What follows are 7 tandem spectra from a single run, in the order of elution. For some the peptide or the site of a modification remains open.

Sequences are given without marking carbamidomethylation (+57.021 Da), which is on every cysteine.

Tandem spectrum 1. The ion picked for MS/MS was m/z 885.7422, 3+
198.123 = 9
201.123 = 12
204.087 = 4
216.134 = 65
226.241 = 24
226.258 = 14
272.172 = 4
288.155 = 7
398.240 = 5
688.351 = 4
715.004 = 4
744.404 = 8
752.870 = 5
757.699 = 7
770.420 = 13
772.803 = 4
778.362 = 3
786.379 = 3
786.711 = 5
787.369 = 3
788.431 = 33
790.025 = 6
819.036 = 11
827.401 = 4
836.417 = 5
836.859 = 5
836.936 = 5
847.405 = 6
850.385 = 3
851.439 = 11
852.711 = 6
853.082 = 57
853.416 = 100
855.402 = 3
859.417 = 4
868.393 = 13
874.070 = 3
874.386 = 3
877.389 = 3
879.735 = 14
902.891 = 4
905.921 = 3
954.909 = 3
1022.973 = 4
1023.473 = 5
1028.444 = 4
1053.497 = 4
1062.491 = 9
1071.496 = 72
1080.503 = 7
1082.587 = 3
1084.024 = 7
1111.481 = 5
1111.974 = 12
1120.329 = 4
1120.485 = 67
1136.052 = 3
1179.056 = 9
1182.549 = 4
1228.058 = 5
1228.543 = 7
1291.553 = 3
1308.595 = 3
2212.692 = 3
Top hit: SLSKPSFTSGTRGS[Phospho]ESDFSNLSQR [moderate]; or SLSKPSFTS[Phospho]GTRGSESDFSNLSQR [very weak]; or SLSKPSFTSGT[Phospho]RGSESDFSNLSQR [very weak]
Fragment annotation (top candidate):
198.123 = 9 (SK-H2O internal)
201.123 = 12 (b2)
204.087 = 4 (unassigned)
216.134 = 65 (SK internal)
226.241 = 24 (unassigned)
226.258 = 14 (unassigned)
272.172 = 4 (unassigned)
288.155 = 7 (b3)
398.240 = 5 (b4-H2O)
688.351 = 4 (b14-H3PO4++)
715.004 = 4 (unassigned)
744.404 = 8 (unassigned)
752.870 = 5 (b15-H3PO4++)
757.699 = 7 (unassigned)
770.420 = 13 (unassigned)
772.803 = 4 (unassigned)
778.362 = 3 (unassigned)
786.379 = 3 (unassigned)
786.711 = 5 (unassigned)
787.369 = 3 (unassigned)
788.431 = 33 (unassigned)
790.025 = 6 (y21+++)
819.036 = 11 (y22+++)
827.401 = 4 (unassigned)
836.417 = 5 (unassigned)
836.859 = 5 (b16-NH3++)
836.936 = 5 (unassigned)
847.405 = 6 (unassigned)
850.385 = 3 (unassigned)
851.439 = 11 (y7)
852.711 = 6 (unassigned)
853.082 = 57 (precursor-H3PO4+++)
853.416 = 100 (precursor-H3PO4+++ isotope)
855.402 = 3 (y16-H3PO4++)
859.417 = 4 (unassigned)
868.393 = 13 (unassigned)
874.070 = 3 (unassigned)
874.386 = 3 (unassigned)
877.389 = 3 (unassigned)
879.735 = 14 (precursor-H2O+++)
902.891 = 4 (b17++)
905.921 = 3 (y17-H3PO4++)
954.909 = 3 (y17++)
1022.973 = 4 (y19-H3PO4++)
1023.473 = 5 (y19-H3PO4++ isotope)
1028.444 = 4 (y18++)
1053.497 = 4 (y9)
1062.491 = 9 (unassigned)
1071.496 = 72 (y20-H3PO4++)
1080.503 = 7 (unassigned)
1082.587 = 3 (unassigned)
1084.024 = 7 (unassigned)
1111.481 = 5 (y20-H2O++)
1111.974 = 12 (y20-NH3++)
1120.329 = 4 (unassigned)
1120.485 = 67 (y20++)
1136.052 = 3 (unassigned)
1179.056 = 9 (y22-H3PO4++)
1182.549 = 4 (y10)
1228.058 = 5 (y22++)
1228.543 = 7 (unassigned)
1291.553 = 3 (unassigned)
1308.595 = 3 (y12-H3PO4)
2212.692 = 3 (unassigned)

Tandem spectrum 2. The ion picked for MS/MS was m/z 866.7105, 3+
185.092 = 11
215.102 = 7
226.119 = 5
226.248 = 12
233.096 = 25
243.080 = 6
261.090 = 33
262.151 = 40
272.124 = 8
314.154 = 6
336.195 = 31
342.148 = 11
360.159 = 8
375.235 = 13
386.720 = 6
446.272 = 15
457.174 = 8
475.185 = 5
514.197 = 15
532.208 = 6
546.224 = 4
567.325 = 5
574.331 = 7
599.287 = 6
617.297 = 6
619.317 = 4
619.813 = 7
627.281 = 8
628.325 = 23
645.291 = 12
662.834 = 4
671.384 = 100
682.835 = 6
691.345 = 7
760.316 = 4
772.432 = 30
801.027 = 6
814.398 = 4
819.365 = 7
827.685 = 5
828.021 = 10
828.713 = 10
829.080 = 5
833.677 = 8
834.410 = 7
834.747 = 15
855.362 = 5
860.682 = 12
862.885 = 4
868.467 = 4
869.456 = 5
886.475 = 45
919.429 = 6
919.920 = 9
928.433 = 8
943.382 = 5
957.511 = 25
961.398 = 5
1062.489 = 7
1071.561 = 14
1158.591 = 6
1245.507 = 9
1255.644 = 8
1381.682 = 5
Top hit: EMVDGIDNSGTGS[Phospho]PSNANTPQALSR [very strong]
Modifications: phosphorylation on S13 | Matched intensity: 80%
Fragment annotation:
185.092 = 11 (PS internal)
215.102 = 7 (VD internal)
226.119 = 5 (PQ internal)
226.248 = 12 (unassigned)
233.096 = 25 (a2)
243.080 = 6 (b2-H2O)
261.090 = 33 (b2)
262.151 = 40 (y2)
272.124 = 8 (VDG internal)
314.154 = 6 (unassigned)
336.195 = 31 (y6++)
342.148 = 11 (b3-H2O)
360.159 = 8 (b3)
375.235 = 13 (y3)
386.720 = 6 (y7++)
446.272 = 15 (y4)
457.174 = 8 (b4-H2O)
475.185 = 5 (b4)
514.197 = 15 (b5-H2O)
532.208 = 6 (b5)
546.224 = 4 (unassigned)
567.325 = 5 (unassigned)
574.331 = 7 (y5)
599.287 = 6 (unassigned)
617.297 = 6 (a6)
619.317 = 4 (y12-H2O++)
619.813 = 7 (y12-NH3++)
627.281 = 8 (b6-H2O)
628.325 = 23 (y12++)
645.291 = 12 (b6)
662.834 = 4 (y13-H3PO4++)
671.384 = 100 (y6)
682.835 = 6 (unassigned)
691.345 = 7 (y14-H3PO4++)
760.316 = 4 (b7)
772.432 = 30 (y7)
801.027 = 6 (unassigned)
814.398 = 4 (unassigned)
819.365 = 7 (y16++)
827.685 = 5 (unassigned)
828.021 = 10 (unassigned)
828.713 = 10 (unassigned)
829.080 = 5 (unassigned)
833.677 = 8 (unassigned)
834.410 = 7 (unassigned)
834.747 = 15 (unassigned)
855.362 = 5 (unassigned)
860.682 = 12 (unassigned)
862.885 = 4 (y17++)
868.467 = 4 (y8-H2O)
869.456 = 5 (y8-NH3)
886.475 = 45 (y8)
919.429 = 6 (unassigned)
919.920 = 9 (unassigned)
928.433 = 8 (y19-H3PO4++)
943.382 = 5 (b9-H2O)
957.511 = 25 (y9)
961.398 = 5 (b9)
1062.489 = 7 (unassigned)
1071.561 = 14 (y10)
1158.591 = 6 (y11)
1245.507 = 9 (b13-H3PO4)
1255.644 = 8 (y12)
1381.682 = 5 (y14-H3PO4)

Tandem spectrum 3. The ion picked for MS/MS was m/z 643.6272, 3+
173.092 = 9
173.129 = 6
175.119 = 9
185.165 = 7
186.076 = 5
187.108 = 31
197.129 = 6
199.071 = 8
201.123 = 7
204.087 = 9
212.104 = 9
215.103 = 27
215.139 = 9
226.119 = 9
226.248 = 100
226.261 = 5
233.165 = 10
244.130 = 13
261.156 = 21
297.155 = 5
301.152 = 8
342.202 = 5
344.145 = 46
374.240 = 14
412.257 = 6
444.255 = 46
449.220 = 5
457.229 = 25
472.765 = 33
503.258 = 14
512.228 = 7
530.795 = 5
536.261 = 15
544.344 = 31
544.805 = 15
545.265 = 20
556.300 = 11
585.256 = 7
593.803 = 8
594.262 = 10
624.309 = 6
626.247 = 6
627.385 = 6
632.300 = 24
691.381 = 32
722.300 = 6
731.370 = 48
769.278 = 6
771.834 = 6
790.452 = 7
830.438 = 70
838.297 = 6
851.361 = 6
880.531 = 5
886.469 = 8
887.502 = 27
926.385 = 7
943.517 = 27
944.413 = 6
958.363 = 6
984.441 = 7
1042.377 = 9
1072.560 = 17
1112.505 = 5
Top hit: AATASS[Phospho]EASEGPVM[Oxidation]GLINK [weak]; or AATAS[Phospho]SEASEGPVM[Oxidation]GLINK [very weak]; or AAT[Phospho]ASSEASEGPVM[Oxidation]GLINK [very weak]; or AATASSEAS[Phospho]EGPVM[Oxidation]GLINK [very weak]
Fragment annotation (top candidate):
173.092 = 9 (unassigned)
173.129 = 6 (unassigned)
175.119 = 9 (unassigned)
185.165 = 7 (unassigned)
186.076 = 5 (unassigned)
187.108 = 31 (unassigned)
197.129 = 6 (unassigned)
199.071 = 8 (unassigned)
201.123 = 7 (unassigned)
204.087 = 9 (unassigned)
212.104 = 9 (unassigned)
215.103 = 27 (unassigned)
215.139 = 9 (unassigned)
226.119 = 9 (b3-H2O)
226.248 = 100 (unassigned)
226.261 = 5 (unassigned)
233.165 = 10 (unassigned)
244.130 = 13 (b3)
261.156 = 21 (y2)
297.155 = 5 (b4-H2O)
301.152 = 8 (unassigned)
342.202 = 5 (unassigned)
344.145 = 46 (unassigned)
374.240 = 14 (y3)
412.257 = 6 (y8-CH4SO++)
444.255 = 46 (y8++)
449.220 = 5 (unassigned)
457.229 = 25 (unassigned)
472.765 = 33 (y9++)
503.258 = 14 (unassigned)
512.228 = 7 (unassigned)
530.795 = 5 (unassigned)
536.261 = 15 (unassigned)
544.344 = 31 (y5)
544.805 = 15 (unassigned)
545.265 = 20 (unassigned)
556.300 = 11 (unassigned)
585.256 = 7 (unassigned)
593.803 = 8 (unassigned)
594.262 = 10 (unassigned)
624.309 = 6 (unassigned)
626.247 = 6 (unassigned)
627.385 = 6 (y6-CH4SO)
632.300 = 24 (unassigned)
691.381 = 32 (y6)
722.300 = 6 (unassigned)
731.370 = 48 (unassigned)
769.278 = 6 (b8)
771.834 = 6 (unassigned)
790.452 = 7 (y7)
830.438 = 70 (unassigned)
838.297 = 6 (b9-H2O)
851.361 = 6 (unassigned)
880.531 = 5 (y9-CH4SO)
886.469 = 8 (unassigned)
887.502 = 27 (y8)
926.385 = 7 (unassigned)
943.517 = 27 (unassigned)
944.413 = 6 (unassigned)
958.363 = 6 (unassigned)
984.441 = 7 (unassigned)
1042.377 = 9 (b11)
1072.560 = 17 (unassigned)
1112.505 = 5 (unassigned)
Probably co-isolated: DVEIVVENVDR, charge 2, m/z 643.83; its peaks: y1 175.119, b2 215.103, b3 344.145, b4 457.229, y4 503.258, b5 556.300, y5 632.300, y6 731.370, y7 830.438, y8 943.517, y9 1072.560

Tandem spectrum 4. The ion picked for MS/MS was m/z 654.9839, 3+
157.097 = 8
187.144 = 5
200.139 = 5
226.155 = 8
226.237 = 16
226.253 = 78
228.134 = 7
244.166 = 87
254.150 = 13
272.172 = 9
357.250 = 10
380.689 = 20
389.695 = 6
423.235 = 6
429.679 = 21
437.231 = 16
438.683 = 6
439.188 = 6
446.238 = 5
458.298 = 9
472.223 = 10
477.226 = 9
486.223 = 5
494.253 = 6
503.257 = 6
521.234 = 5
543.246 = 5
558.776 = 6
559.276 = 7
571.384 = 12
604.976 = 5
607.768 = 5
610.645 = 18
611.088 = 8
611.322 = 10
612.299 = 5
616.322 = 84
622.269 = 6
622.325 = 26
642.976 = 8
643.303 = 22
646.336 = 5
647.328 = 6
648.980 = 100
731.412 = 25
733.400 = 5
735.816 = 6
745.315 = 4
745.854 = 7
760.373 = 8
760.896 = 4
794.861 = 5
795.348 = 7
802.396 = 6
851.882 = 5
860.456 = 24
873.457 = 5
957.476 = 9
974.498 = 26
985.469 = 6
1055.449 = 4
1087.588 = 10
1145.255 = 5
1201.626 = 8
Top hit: ESKS[Phospho]HLNLNECLTLPK [strong]; or ES[Phospho]KSHLNLNECLTLPK [very weak]
Modifications: phosphorylation on S4 | Matched intensity: 49% | Protein match: T6D22.13 (At1g08050, Q9LN03) | Location: 9-24
Fragment annotation (top candidate):
157.097 = 8 (unassigned)
187.144 = 5 (unassigned)
200.139 = 5 (LN-CO internal)
226.155 = 8 (y2-H2O)
226.237 = 16 (unassigned)
226.253 = 78 (unassigned)
228.134 = 7 (LN internal)
244.166 = 87 (y2)
254.150 = 13 (unassigned)
272.172 = 9 (unassigned)
357.250 = 10 (y3)
380.689 = 20 (unassigned)
389.695 = 6 (b7-H3PO4++)
423.235 = 6 (unassigned)
429.679 = 21 (b7-H2O++)
437.231 = 16 (unassigned)
438.683 = 6 (b7++)
439.188 = 6 (b7++ isotope)
446.238 = 5 (b8-H3PO4++)
458.298 = 9 (y4)
472.223 = 10 (unassigned)
477.226 = 9 (unassigned)
486.223 = 5 (b8-H2O++)
494.253 = 6 (unassigned)
503.257 = 6 (b9-H3PO4++)
521.234 = 5 (unassigned)
543.246 = 5 (b9-H2O++)
558.776 = 6 (unassigned)
559.276 = 7 (unassigned)
571.384 = 12 (y5)
604.976 = 5 (unassigned)
607.768 = 5 (b10-H2O++)
610.645 = 18 (unassigned)
611.088 = 8 (unassigned)
611.322 = 10 (unassigned)
612.299 = 5 (unassigned)
616.322 = 84 (unassigned)
622.269 = 6 (unassigned)
622.325 = 26 (precursor-H3PO4+++)
642.976 = 8 (unassigned)
643.303 = 22 (unassigned)
646.336 = 5 (unassigned)
647.328 = 6 (unassigned)
648.980 = 100 (precursor-H2O+++)
731.412 = 25 (y6)
733.400 = 5 (unassigned)
735.816 = 6 (unassigned)
745.315 = 4 (unassigned)
745.854 = 7 (unassigned)
760.373 = 8 (unassigned)
760.896 = 4 (y13-H3PO4++)
794.861 = 5 (unassigned)
795.348 = 7 (unassigned)
802.396 = 6 (unassigned)
851.882 = 5 (b14-NH3++)
860.456 = 24 (y7)
873.457 = 5 (unassigned)
957.476 = 9 (y8-NH3)
974.498 = 26 (y8)
985.469 = 6 (unassigned)
1055.449 = 4 (unassigned)
1087.588 = 10 (y9)
1145.255 = 5 (unassigned)
1201.626 = 8 (y10)

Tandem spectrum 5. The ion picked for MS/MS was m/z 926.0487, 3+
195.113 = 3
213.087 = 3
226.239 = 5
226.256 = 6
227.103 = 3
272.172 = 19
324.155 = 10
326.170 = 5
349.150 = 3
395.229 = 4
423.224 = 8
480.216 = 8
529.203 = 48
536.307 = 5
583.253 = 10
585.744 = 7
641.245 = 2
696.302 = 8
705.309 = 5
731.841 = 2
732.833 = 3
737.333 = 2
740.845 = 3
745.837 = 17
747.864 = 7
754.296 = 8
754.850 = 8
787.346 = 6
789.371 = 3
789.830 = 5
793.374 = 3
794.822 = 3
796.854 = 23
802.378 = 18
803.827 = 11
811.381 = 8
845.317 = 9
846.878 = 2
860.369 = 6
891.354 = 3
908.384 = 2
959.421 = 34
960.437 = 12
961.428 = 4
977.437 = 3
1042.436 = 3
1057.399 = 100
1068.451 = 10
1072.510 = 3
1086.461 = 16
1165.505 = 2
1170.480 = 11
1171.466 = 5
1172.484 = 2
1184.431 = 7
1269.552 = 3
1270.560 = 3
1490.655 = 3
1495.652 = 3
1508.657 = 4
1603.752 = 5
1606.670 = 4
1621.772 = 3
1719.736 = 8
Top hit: LEDKDGETS[Phospho]EPPEVIPDYENS[Phospho]PR [weak]; or LEDKDGET[Phospho]SEPPEVIPDYENS[Phospho]PR [weak]
Protein match: Cyclin-dependent kinase F-1 (CDKF-1, O80345) | Location: 188-210
Fragment annotation (top candidate):
195.113 = 3 (PP internal)
213.087 = 3 (PD internal)
226.239 = 5 (unassigned)
226.256 = 6 (unassigned)
227.103 = 3 (EP internal)
272.172 = 19 (y2)
324.155 = 10 (EPP internal)
326.170 = 5 (PEV internal)
349.150 = 3 (unassigned)
395.229 = 4 (unassigned)
423.224 = 8 (PPEV internal)
480.216 = 8 (y8-H3PO4++)
529.203 = 48 (y8++)
536.307 = 5 (PPEVI internal)
583.253 = 10 (unassigned)
585.744 = 7 (y9++)
641.245 = 2 (b11++)
696.302 = 8 (unassigned)
705.309 = 5 (b13-H3PO4++)
731.841 = 2 (unassigned)
732.833 = 3 (unassigned)
737.333 = 2 (unassigned)
740.845 = 3 (unassigned)
745.837 = 17 (unassigned)
747.864 = 7 (y13-H3PO4++)
754.296 = 8 (b13++)
754.850 = 8 (unassigned)
787.346 = 6 (b7)
789.371 = 3 (unassigned)
789.830 = 5 (unassigned)
793.374 = 3 (unassigned)
794.822 = 3 (b14-H2O++)
796.854 = 23 (y13++)
802.378 = 18 (unassigned)
803.827 = 11 (b14++)
811.381 = 8 (b15-H3PO4++)
845.317 = 9 (y6)
846.878 = 2 (unassigned)
860.369 = 6 (b15++)
891.354 = 3 (unassigned)
908.384 = 2 (unassigned)
959.421 = 34 (y8-H3PO4)
960.437 = 12 (unassigned)
961.428 = 4 (unassigned)
977.437 = 3 (unassigned)
1042.436 = 3 (unassigned)
1057.399 = 100 (y8)
1068.451 = 10 (unassigned)
1072.510 = 3 (y9-H3PO4)
1086.461 = 16 (b10-H3PO4)
1165.505 = 2 (unassigned)
1170.480 = 11 (y9)
1171.466 = 5 (unassigned)
1172.484 = 2 (unassigned)
1184.431 = 7 (b10)
1269.552 = 3 (y10)
1270.560 = 3 (y10 isotope)
1490.655 = 3 (unassigned)
1495.652 = 3 (y12)
1508.657 = 4 (unassigned)
1603.752 = 5 (unassigned)
1606.670 = 4 (unassigned)
1621.772 = 3 (b15-H3PO4)
1719.736 = 8 (b15)

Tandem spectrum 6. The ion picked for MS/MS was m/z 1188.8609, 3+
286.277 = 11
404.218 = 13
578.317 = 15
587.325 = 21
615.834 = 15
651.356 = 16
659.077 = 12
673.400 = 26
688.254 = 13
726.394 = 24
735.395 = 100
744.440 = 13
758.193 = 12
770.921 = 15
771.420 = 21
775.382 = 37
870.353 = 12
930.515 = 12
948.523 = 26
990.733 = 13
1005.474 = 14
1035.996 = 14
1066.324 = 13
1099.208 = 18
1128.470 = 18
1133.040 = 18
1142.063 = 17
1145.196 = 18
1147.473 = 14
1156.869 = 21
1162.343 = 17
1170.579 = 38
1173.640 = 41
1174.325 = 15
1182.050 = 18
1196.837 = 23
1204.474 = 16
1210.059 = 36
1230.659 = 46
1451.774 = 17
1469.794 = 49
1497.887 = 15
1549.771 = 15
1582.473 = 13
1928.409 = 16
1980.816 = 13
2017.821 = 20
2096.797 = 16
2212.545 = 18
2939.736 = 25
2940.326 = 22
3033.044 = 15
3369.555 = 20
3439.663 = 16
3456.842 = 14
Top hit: AAAS[Phospho]NGDEGSSQAGPGPDSGSGSAPAAGPGAGFAGIQLSR [very weak]; or AAASNGDEGSSQAGPGPDSGS[Phospho]GSAPAAGPGAGFAGIQLSR [very weak]; or AAASNGDEGSSQAGPGPDS[Phospho]GSGSAPAAGPGAGFAGIQLSR [very weak]; or AAASNGDEGS[Phospho]SQAGPGPDSGSGSAPAAGPGAGFAGIQLSR [very weak]
Fragment annotation (top candidate):
286.277 = 11 (unassigned)
404.218 = 13 (unassigned)
578.317 = 15 (y12-H2O++)
587.325 = 21 (y12++)
615.834 = 15 (y13++)
651.356 = 16 (y14++)
659.077 = 12 (unassigned)
673.400 = 26 (y6)
688.254 = 13 (unassigned)
726.394 = 24 (y16-H2O++)
735.395 = 100 (y16++)
744.440 = 13 (y7)
758.193 = 12 (unassigned)
770.921 = 15 (y17++)
771.420 = 21 (y17++ isotope)
775.382 = 37 (unassigned)
870.353 = 12 (unassigned)
930.515 = 12 (y9-H2O)
948.523 = 26 (y9)
990.733 = 13 (unassigned)
1005.474 = 14 (unassigned)
1035.996 = 14 (unassigned)
1066.324 = 13 (unassigned)
1099.208 = 18 (unassigned)
1128.470 = 18 (b13-H3PO4)
1133.040 = 18 (y26-NH3++)
1142.063 = 17 (unassigned)
1145.196 = 18 (unassigned)
1147.473 = 14 (unassigned)
1156.869 = 21 (unassigned)
1162.343 = 17 (unassigned)
1170.579 = 38 (unassigned)
1173.640 = 41 (y12)
1174.325 = 15 (unassigned)
1182.050 = 18 (unassigned)
1196.837 = 23 (unassigned)
1204.474 = 16 (unassigned)
1210.059 = 36 (unassigned)
1230.659 = 46 (y13)
1451.774 = 17 (y16-H2O)
1469.794 = 49 (y16)
1497.887 = 15 (unassigned)
1549.771 = 15 (unassigned)
1582.473 = 13 (unassigned)
1928.409 = 16 (unassigned)
1980.816 = 13 (unassigned)
2017.821 = 20 (unassigned)
2096.797 = 16 (unassigned)
2212.545 = 18 (unassigned)
2939.736 = 25 (unassigned)
2940.326 = 22 (unassigned)
3033.044 = 15 (unassigned)
3369.555 = 20 (unassigned)
3439.663 = 16 (unassigned)
3456.842 = 14 (unassigned)

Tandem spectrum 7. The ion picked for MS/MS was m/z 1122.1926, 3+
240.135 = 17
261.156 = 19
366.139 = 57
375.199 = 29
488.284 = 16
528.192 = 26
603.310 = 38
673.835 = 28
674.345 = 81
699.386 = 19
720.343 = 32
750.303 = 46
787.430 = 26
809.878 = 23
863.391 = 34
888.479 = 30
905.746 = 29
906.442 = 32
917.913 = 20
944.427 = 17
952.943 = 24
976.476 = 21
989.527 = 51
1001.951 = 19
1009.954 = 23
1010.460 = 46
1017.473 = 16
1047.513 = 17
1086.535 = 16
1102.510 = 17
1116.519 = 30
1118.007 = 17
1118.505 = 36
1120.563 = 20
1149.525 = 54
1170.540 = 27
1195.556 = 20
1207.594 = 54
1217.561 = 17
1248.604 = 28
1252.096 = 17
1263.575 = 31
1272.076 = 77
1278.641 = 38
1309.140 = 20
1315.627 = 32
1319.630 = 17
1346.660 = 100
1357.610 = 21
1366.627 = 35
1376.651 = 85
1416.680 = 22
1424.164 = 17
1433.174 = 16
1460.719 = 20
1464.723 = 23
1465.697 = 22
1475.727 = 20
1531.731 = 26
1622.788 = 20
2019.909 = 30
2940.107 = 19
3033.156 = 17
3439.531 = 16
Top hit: IWTRPSESETQTNSSEANPTTALLSTS[Phospho]FTK [weak]; or IWTRPSESETQTNSSEANPTTALLSTSFT[Phospho]K [very weak]; or IWTRPSESETQTNSSEANPTTALLS[Phospho]TSFTK [very weak]; or IWTRPSESETQTNSSEANPTTALLST[Phospho]SFTK [very weak]
Fragment annotation (top candidate):
240.135 = 17 (unassigned)
261.156 = 19 (unassigned)
366.139 = 57 (unassigned)
375.199 = 29 (unassigned)
488.284 = 16 (unassigned)
528.192 = 26 (unassigned)
603.310 = 38 (unassigned)
673.835 = 28 (y12++)
674.345 = 81 (unassigned)
699.386 = 19 (unassigned)
720.343 = 32 (unassigned)
750.303 = 46 (y6)
787.430 = 26 (unassigned)
809.878 = 23 (unassigned)
863.391 = 34 (y7)
888.479 = 30 (unassigned)
905.746 = 29 (unassigned)
906.442 = 32 (unassigned)
917.913 = 20 (y17++)
944.427 = 17 (b17-NH3++)
952.943 = 24 (b17++)
976.476 = 21 (y8)
989.527 = 51 (unassigned)
1001.951 = 19 (unassigned)
1009.954 = 23 (b18++)
1010.460 = 46 (b18++ isotope)
1017.473 = 16 (unassigned)
1047.513 = 17 (y9)
1086.535 = 16 (b9)
1102.510 = 17 (unassigned)
1116.519 = 30 (precursor-NH3+++)
1118.007 = 17 (unassigned)
1118.505 = 36 (unassigned)
1120.563 = 20 (unassigned)
1149.525 = 54 (unassigned)
1170.540 = 27 (b10-NH3)
1195.556 = 20 (y22-H2O++)
1207.594 = 54 (unassigned)
1217.561 = 17 (unassigned)
1248.604 = 28 (unassigned)
1252.096 = 17 (unassigned)
1263.575 = 31 (y24-H3PO4++)
1272.076 = 77 (unassigned)
1278.641 = 38 (unassigned)
1309.140 = 20 (unassigned)
1315.627 = 32 (b11)
1319.630 = 17 (unassigned)
1346.660 = 100 (y12)
1357.610 = 21 (unassigned)
1366.627 = 35 (unassigned)
1376.651 = 85 (unassigned)
1416.680 = 22 (b12)
1424.164 = 17 (unassigned)
1433.174 = 16 (unassigned)
1460.719 = 20 (y13)
1464.723 = 23 (unassigned)
1465.697 = 22 (unassigned)
1475.727 = 20 (unassigned)
1531.731 = 26 (y14)
1622.788 = 20 (unassigned)
2019.909 = 30 (unassigned)
2940.107 = 19 (unassigned)
3033.156 = 17 (unassigned)
3439.531 = 16 (unassigned)

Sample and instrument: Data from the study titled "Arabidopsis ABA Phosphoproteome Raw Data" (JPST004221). The sample derives from Arabidopsis thaliana. Phosphopeptides enriched by HAMMOC (hydroxy acid-modified metal oxide chromatography); label-free quantification by data-dependent acquisition on a Q Exactive. Recorded for this sample: strain: Col-0; genotype: wild type; material: root; treatment: abscisic acid (ABA); dose: 50 µM; time: 0 min; extract: phosphopeptide enrichment (HAMMOC). The protein sample was treated with trypsin for digestion. Acquisition details: instrument Q Exactive, fragmentation HCD.